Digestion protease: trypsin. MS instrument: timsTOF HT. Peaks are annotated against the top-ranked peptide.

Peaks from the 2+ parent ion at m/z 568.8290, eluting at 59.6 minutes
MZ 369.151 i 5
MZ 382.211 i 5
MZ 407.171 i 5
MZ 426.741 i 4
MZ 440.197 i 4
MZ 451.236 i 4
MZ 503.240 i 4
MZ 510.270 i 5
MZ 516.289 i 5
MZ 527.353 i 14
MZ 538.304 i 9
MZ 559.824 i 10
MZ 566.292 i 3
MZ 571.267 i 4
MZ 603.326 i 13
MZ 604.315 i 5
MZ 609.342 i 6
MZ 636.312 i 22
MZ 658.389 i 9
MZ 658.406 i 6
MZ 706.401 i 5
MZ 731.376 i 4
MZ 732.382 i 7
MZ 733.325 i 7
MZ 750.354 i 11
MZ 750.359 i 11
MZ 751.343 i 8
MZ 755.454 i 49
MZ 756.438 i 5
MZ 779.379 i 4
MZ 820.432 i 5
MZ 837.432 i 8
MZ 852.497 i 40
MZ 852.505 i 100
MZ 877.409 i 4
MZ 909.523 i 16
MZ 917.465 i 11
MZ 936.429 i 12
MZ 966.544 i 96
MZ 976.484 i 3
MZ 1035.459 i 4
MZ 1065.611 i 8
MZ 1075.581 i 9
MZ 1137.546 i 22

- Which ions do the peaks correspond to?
  527.35 y5, 658.39 y6 +M, 755.45 y7 +P, 852.51 y8 +P, 909.52 y9 +G, 966.54 y10 +G, 1065.61 y11 +V, 382.21 b5, 820.43 b9, 559.82 prec-18^2, 609.34 internal PMPLAV

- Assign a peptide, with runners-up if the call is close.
  AVGGPPMPLAVK 99%

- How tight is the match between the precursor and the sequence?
  That is an error of +1.0 ppm, since the calculated m/z is 568.8285.

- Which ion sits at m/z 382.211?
  m/z 382.211 is labelled b5, which refers to the first 5 residues (AVGGP), charge 1+.

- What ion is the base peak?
  mz=852.505; ion=y8; description=the last 8 residues (PPMPLAVK), charge 1+